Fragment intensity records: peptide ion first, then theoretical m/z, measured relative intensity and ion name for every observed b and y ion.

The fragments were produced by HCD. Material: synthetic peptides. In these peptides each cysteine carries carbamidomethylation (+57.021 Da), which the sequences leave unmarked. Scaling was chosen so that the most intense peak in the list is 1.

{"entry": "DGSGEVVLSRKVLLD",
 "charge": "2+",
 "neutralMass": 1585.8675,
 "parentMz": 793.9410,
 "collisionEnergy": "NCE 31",
 "x": [173.06,247.13,260.09,317.11,360.21,446.15,459.28,545.22,564.80,571.37,587.38,614.34,644.29,664.40,670.88,707.92,727.42,736.43,757.37,830.51,943.59,1042.66,1128.60,1141.73,1227.67],
 "intensity": [0.240,0.300,0.180,0.170,0.120,0.850,0.110,0.800,0.120,0.230,0.130,0.660,0.430,0.260,0.780,0.190,0.430,0.870,0.160,0.710,0.980,1.000,0.190,0.540,0.330],
 "assignment": ["b2","y2","b3","b4","y3","b5","y4","b6","b11 2+","y10 2+","y5","b12 2+","b7","y12 2+","b13 2+","y13 2+","b14 2+","y14 2+","b8","y7","y8","y9","b11","y10","b12"]}

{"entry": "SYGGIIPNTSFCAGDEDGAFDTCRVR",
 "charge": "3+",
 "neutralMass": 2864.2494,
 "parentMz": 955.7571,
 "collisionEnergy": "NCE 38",
 "x": [175.12,251.10,274.19,308.12,346.19,365.15,478.23,541.26,663.30,691.37,749.32,784.84,864.86,938.39,1081.52,1137.98,1194.52,1325.59],
 "intensity": [0.830,0.530,0.240,0.290,0.470,1.000,0.280,0.820,0.330,0.660,0.110,0.100,0.150,0.110,0.330,0.430,0.080,0.100],
 "assignment": ["y1","b2","y2","b3","y5 2+","b4","b5","y9 2+","y11 2+","y5","y13 2+","y14 2+","y15 2+","y16 2+","y9","y20 2+","y21 2+","y11"]}

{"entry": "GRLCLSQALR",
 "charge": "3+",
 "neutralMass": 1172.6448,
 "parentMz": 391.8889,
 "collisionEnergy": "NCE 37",
 "x": [175.12,214.13,244.13,288.20,327.21,344.18,359.24,487.24,487.30,574.33,600.33,815.42],
 "intensity": [0.990,0.520,0.040,0.350,0.380,0.050,0.840,1.000,0.430,0.620,0.150,0.010],
 "assignment": ["y1","b2","b4 2+","y2","b3","b6 2+","y3","b4","y4","y5","b5","b7"]}

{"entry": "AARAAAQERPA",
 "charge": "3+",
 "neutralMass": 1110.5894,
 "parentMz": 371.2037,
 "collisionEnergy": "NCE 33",
 "x": [143.08,150.09,185.61,187.11,221.13,299.18,343.21,370.22,441.26,472.25,512.29,520.78,600.31,640.35,671.35],
 "intensity": [0.110,0.050,0.050,0.510,0.070,0.300,0.290,0.390,1.000,0.830,0.590,0.130,0.390,0.050,0.070],
 "assignment": ["b2","b3 2+","b4 2+","y2","b5 2+","b3","y3","b4","b5","y4","b6","y10 2+","y5","b7","y6"]}

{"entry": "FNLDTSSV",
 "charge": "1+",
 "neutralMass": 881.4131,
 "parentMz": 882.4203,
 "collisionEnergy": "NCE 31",
 "x": [205.12,262.12,292.15,375.20,490.23,591.28,678.31],
 "intensity": [0.080,1.000,0.050,0.160,0.230,0.110,0.070],
 "assignment": ["y2","b2","y3","b3","b4","b5","b6"]}

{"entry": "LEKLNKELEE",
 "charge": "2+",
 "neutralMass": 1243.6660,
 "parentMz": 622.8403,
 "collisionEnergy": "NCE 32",
 "x": [148.06,243.13,277.10,428.25,484.31,501.78,549.31,598.36,647.32,726.45,761.37,855.49,874.45,968.58,1131.59],
 "intensity": [1.000,0.461,0.202,0.393,0.337,0.966,0.292,0.259,0.169,0.259,0.562,0.933,0.629,0.315,0.191],
 "assignment": ["y1","b2","y2","b7 2+","b4","y8 2+","b9 2+","b5","y5","b6","y6","b7","y7","b8","y9"]}

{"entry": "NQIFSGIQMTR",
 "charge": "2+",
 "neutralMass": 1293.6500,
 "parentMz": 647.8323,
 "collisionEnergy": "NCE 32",
 "x": [175.12,243.11,276.17,356.19,407.21,535.27,647.31,648.35,705.37,792.40,939.47,1052.56],
 "intensity": [0.050,0.740,0.030,0.260,0.050,0.090,0.070,0.060,0.200,0.460,1.000,0.560],
 "assignment": ["y1","b2","y2","b3","y3","y4","b6","y5","y6","y7","y8","y9"]}

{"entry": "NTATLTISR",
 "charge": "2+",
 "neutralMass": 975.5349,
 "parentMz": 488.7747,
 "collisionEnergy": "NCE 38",
 "x": [175.12,216.10,262.15,287.14,375.24,476.28,589.37,690.41,761.45,862.50],
 "intensity": [0.320,0.520,0.160,0.060,0.200,0.710,0.530,1.000,0.950,0.050],
 "assignment": ["y1","b2","y2","b3","y3","y4","y5","y6","y7","y8"]}

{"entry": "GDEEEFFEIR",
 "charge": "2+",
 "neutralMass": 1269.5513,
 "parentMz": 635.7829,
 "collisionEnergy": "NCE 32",
 "x": [173.06,175.12,288.20,302.10,417.25,431.14,560.18,564.31,707.25,711.38,840.43,969.47,1098.51],
 "intensity": [0.470,0.370,0.560,0.250,0.400,0.080,0.040,0.710,0.030,1.000,0.800,0.540,0.100],
 "assignment": ["b2","y1","y2","b3","y3","b4","b5","y4","b6","y5","y6","y7","y8"]}